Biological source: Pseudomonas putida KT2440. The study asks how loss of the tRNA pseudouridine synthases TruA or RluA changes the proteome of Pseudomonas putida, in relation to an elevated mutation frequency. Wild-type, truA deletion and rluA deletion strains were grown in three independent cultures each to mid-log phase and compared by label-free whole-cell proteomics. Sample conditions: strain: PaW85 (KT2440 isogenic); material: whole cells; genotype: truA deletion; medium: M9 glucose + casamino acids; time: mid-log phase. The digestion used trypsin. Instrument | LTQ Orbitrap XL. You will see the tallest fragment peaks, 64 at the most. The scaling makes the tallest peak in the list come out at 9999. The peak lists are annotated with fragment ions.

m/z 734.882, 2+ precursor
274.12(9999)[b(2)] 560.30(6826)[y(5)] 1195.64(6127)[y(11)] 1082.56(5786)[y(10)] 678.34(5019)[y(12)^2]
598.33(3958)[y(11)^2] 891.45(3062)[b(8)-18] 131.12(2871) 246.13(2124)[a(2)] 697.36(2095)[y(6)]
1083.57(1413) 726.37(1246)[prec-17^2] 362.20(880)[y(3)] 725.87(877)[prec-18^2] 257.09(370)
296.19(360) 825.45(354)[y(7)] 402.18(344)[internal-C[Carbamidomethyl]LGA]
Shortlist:
1) IC[Carbamidomethyl]LGAEKHPTSQK - 0.99
Molecular formula: C62H105N19O20S
Explained intensity: 91%
Bonds covered: 7 of 12
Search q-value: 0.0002
Organism: Pseudomonas putida
Measured neutral mass: 1467.749 Da
Order not fixed by the main ion series: G4-E6, P9-T10, S11-K13